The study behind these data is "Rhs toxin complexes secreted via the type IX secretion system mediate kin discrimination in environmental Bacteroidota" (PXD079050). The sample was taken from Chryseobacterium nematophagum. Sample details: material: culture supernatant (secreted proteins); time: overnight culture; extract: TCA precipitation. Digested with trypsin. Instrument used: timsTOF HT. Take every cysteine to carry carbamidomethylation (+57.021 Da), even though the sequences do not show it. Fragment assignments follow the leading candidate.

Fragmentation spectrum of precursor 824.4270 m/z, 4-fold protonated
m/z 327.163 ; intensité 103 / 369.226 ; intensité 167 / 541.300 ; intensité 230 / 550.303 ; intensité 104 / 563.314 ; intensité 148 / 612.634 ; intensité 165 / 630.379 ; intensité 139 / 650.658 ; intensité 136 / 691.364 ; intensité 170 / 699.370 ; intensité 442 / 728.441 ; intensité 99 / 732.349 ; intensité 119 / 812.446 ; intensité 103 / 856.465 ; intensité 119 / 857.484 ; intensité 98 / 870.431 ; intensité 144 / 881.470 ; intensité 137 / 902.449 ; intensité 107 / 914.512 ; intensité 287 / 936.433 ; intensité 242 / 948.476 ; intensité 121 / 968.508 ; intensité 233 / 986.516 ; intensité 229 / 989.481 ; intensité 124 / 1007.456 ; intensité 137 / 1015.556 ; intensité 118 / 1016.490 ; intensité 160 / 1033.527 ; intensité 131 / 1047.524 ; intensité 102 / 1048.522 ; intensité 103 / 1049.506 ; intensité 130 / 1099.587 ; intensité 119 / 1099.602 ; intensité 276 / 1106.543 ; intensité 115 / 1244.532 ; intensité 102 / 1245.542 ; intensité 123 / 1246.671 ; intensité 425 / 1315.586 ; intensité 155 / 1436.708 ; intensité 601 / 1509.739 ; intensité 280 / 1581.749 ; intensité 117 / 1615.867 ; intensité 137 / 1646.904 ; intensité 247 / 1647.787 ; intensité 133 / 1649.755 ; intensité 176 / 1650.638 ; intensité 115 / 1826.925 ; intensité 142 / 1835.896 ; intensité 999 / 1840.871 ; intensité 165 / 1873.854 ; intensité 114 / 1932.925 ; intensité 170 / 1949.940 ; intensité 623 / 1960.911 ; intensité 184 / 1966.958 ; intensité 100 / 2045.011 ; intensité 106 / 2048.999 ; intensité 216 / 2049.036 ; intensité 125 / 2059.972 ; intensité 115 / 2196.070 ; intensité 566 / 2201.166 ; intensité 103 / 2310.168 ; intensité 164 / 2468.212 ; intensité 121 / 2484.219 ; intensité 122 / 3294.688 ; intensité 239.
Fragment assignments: [(1509.74, "y12"), (1835.90, "y15"), (612.63, "y15^3"), (1949.94, "y16"), (650.66, "y16^3"), (2049.00, "y17"), (2196.07, "y18"), (699.37, "b6"), (812.45, "b7"), (986.52, "b9"), (1099.60, "b10"), (550.30, "b10^2"), (1246.67, "b11"), (1932.93, "y16-NH3"), (1016.49, "y17-NH3^2"), (881.47, "b8-H2O"), (968.51, "b9-H2O"), (541.30, "b10-H2O^2"), (3294.69, "prec")]
Top hit: KENDLVISSIFVNPTQFNNVDDLEKYPR (90%)
Theoretical neutral mass: 3293.6568 Da | Precursor mass error: +6.7 ppm | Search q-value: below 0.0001 | Protein: Pantothenate synthetase (panC, A0A3M7TJQ2) | Position in protein: 46-73 | Precursor neutral mass: 3293.679 Da